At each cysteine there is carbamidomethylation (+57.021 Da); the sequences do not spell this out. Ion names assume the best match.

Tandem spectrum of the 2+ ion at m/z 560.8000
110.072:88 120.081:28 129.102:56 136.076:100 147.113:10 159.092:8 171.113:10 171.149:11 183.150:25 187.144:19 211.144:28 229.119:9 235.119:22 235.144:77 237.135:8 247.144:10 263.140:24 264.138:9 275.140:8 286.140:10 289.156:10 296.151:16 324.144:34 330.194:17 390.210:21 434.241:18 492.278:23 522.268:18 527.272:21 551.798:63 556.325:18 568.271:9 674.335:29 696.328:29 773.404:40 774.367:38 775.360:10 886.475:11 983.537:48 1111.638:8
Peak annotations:
390.210 → y3+ +TNR
527.272 → y4+ +H
264.138 → y4++
674.335 → y5+ +F
773.404 → y6+ +V
886.475 → y7+ +L
983.537 → y8+ +P
492.278 → y8++
235.119 → b2+ +HP
330.194 → b3-H2O+
551.798 → precursor-H2O++
183.150 → internal PL-CO
211.144 → internal PL
247.144 → internal VF
110.072 → imm. H
120.081 → imm. F
First choice: HPLVFHTNR (probable, 90%)
Mods: none
Elemental formula: C51H77N17O12
Monoisotopic mass: 1119.5938 Da
Bonds covered: 6 of 8
Protein: GTP-binding nuclear protein Ran (RAN, P62826)
Order not fixed by the main ion series: T7-R9

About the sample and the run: Sample origin: Homo sapiens. Acquired with HCD fragmentation.